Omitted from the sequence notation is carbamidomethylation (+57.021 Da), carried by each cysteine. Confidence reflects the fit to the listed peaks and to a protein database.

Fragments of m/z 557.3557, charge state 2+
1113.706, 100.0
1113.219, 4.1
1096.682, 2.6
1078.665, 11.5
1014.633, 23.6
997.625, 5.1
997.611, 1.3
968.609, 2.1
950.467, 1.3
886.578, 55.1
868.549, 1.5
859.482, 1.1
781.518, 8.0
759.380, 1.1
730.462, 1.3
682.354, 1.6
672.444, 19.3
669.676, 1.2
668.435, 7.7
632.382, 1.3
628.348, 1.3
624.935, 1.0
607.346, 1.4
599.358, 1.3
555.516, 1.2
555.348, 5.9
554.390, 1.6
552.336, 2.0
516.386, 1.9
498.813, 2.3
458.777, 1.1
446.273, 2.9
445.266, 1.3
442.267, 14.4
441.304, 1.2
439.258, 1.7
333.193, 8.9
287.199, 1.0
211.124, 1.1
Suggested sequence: VQK(hib)ILIWK, probable, 90%
Modifications: hydroxyisobutyrylation on K3; Formula: C55H92N12O12; Theoretical neutral mass: 1112.6958 Da; Precursor mass error: +1.0 ppm; Share of listed intensity explained: 82%; Cleavages seen: 6 of 7; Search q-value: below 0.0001; Protein match: Chromodomain-helicase-DNA-binding protein 4 (Chd4, Q6PDQ2); Protein's organism: Mus musculus; Neutral mass: 1112.697 Da
Matched peaks: 333.193 y2 | 441.304 internal K(hib)IL | 442.267 b3 | 446.273 y3 | 554.390 internal K(hib)ILI | 555.348 b4 | 668.435 b5 | 672.444 y5 | 781.518 b6 | 886.578 y6 | 997.611 y7-NH3 | 1014.633 y7 | 1113.706 precursor

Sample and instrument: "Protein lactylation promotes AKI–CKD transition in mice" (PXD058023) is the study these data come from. In terms of species, the sample is from Mus musculus. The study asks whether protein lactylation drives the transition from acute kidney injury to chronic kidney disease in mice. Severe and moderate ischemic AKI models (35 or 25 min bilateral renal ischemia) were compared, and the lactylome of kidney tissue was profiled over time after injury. The sample: material: kidney. Protease for the digest: trypsin. Measurements were performed with timsTOF Pro as the instrument. Fragments with a clear isotope pattern were recalculated as singly charged ions.